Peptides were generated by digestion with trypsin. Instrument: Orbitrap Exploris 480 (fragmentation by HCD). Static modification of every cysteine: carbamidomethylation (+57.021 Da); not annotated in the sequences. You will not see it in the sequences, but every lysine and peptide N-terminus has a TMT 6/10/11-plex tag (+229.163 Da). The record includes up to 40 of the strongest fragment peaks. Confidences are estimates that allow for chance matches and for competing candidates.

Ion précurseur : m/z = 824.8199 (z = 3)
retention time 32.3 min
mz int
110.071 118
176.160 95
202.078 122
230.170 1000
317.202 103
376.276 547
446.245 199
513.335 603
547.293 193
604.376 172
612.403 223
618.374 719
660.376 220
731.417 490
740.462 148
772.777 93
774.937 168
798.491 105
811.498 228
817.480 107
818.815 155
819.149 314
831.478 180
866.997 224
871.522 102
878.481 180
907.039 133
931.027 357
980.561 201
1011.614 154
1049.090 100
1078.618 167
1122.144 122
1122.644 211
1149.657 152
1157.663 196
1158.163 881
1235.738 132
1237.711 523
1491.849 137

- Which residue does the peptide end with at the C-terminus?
  Lysine, written K.

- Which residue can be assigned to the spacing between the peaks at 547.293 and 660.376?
  They sit 113.083 apart, and that matches leucine or isoleucine (L/I) (residue mass 113.084).

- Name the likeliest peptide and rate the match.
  {"SETIAFKPESLAQVHK": "99%"}

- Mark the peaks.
  230.170 tag ion, 618.374 b7 2+, 513.335 y2, 376.276 y1, 1237.711 y9, 731.417 b5, 931.027 b13 2+, 819.149 prec-NH3 3+, 811.498 y5, 866.997 b12 2+, 612.403 y3, 660.376 b4, 1122.644 y8-H2O, 980.561 b14 2+, 446.245 b2, 547.293 b3, 878.481 b6, 831.478 b11 2+, 774.937 b10 2+, 1078.618 y15 2+, 818.815 prec-H2O 3+, 1011.614 y7, 740.462 y4, 907.039 y12 2+, 1235.738 b7, 110.071 immonium H, 317.202 b1, 871.522 y11 2+, 1049.090 b15 2+

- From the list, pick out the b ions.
  b1, b2, b3, b4, b5, b6, b7, b10, b11, b12, b13, b14 and b15.

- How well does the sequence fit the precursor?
  Using the theoretical m/z of 824.8192, one obtains an error of +0.9 ppm.

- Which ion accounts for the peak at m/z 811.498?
  m/z 811.498 is identified as y5, representing the last 5 residues (AQVHK), charge 1+.